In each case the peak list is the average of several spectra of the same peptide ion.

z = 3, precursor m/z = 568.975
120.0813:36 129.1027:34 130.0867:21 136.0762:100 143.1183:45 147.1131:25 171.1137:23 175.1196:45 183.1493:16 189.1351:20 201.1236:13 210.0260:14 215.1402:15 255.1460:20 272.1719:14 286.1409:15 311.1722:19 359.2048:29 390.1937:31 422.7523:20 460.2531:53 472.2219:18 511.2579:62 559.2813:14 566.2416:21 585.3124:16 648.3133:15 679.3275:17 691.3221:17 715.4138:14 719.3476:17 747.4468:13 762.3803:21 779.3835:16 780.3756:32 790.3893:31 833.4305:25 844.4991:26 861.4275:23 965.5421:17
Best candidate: VGYRGDAAAPTC(cam)ILLK
Match confidence: 90%
PTMs: carbamidomethylation on C12 | Formula: C75H125N21O22S | Source protein: Malate synthase G (glcB, P37330) | Residues: 217-232 | Protein's organism: Escherichia coli
Marked peaks: 147.1131 y1, 747.4468 y6, 844.4991 y7, 422.7523 y7 2+, 648.3133 b6, 719.3476 b7, 790.3893 b8, 861.4275 b9, 130.0867 y1-NH3, 129.1027 a2, 833.4305 a9, 311.1722 int AAAP, 472.2219 int PTC(cam)I, 585.3124 int PTC(cam)IL, 136.0762 Y immonium

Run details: This sample is of Escherichia coli origin. Precursors were fragmented using HCD.